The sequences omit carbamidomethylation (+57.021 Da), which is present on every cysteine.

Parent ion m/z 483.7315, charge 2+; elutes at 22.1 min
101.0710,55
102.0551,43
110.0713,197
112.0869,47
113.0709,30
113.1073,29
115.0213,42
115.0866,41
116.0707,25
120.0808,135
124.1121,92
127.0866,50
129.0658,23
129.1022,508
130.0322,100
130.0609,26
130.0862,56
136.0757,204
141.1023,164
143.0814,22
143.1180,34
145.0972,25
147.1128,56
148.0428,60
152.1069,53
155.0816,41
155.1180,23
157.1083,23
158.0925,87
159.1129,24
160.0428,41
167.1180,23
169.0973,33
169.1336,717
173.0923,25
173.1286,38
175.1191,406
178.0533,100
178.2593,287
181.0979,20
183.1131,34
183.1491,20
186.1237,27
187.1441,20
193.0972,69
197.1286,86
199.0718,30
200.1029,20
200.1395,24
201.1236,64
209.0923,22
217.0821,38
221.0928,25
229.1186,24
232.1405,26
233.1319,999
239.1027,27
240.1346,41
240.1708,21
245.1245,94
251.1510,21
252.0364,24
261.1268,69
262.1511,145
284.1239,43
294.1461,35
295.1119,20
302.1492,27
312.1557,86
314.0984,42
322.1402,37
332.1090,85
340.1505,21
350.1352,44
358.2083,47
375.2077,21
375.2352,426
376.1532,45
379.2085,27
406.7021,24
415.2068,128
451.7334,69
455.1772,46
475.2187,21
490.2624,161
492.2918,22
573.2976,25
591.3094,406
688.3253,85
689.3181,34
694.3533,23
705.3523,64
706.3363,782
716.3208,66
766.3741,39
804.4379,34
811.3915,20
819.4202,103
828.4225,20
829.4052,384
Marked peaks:
mz,ion
175.1191,y1
262.1511,y2
375.2352,y3
490.2624,y4
591.3094,y5
706.3363,y6
819.4202,y7
261.1268,b2
376.1532,b3
157.1083,y1-H2O
158.0925,y1-NH3
245.1245,y2-NH3
358.2083,y3-NH3
573.2976,y5-H2O
688.3253,y6-H2O
197.1286,b2-CH4SO
312.1557,b3-CH4SO
233.1319,a2
451.7334,precursor-CH4SO++
475.2187,precursor-NH3++
173.1286,LS-CO internal
183.1131,LS-H2O internal
199.0718,N[+0.9840]T-H2O internal
201.1236,LS internal
217.0821,N[+0.9840]T internal
229.1186,IN[+0.9840] internal
314.0984,N[+0.9840]TD-H2O internal
332.1090,N[+0.9840]TD internal
112.0869,imm R-NH3
Best hit: M[+15.9949]IN[+0.9840]TDLSR (prob. 99%)
Modified residues: oxidation on M1 and deamidation on N3
Formula: C38H67N11O16S
Cleavages seen: 7 of 7
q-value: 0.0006
Protein match: Large ribosomal subunit protein uL4 (RPL4, P36578)
Protein positions: 284-291
Organism: Homo sapiens
Order not shown by the fragments: none

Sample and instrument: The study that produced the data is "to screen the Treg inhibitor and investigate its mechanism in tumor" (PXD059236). The sample was sourced from Homo sapiens. The study repurposes the cardiac glycoside Lanatoside C (Lac) as an inhibitor of the FOXP3/RUNX1 complex in regulatory T cells. Lac causes proteasomal degradation of RUNX1. To find the E3 ligase responsible, HEK293T cells expressing tagged RUNX1 were treated with MG132 and Lac, and RUNX1 immunoprecipitates (with IgG control) were analysed by IP-MS in three biological replicates. Sample conditions: strain: HEK293T expressing RUNX1-Clu-Myc; genotype: overexpression of RUNX1-Clu-Myc; treatment: MG132 then Lanatoside C; dose: MG132 5 µM; time: MG132 1 h, then Lanatoside C 6 h. Protease used: trypsin. MS/MS on Orbitrap Fusion Lumos, fragmentation by HCD.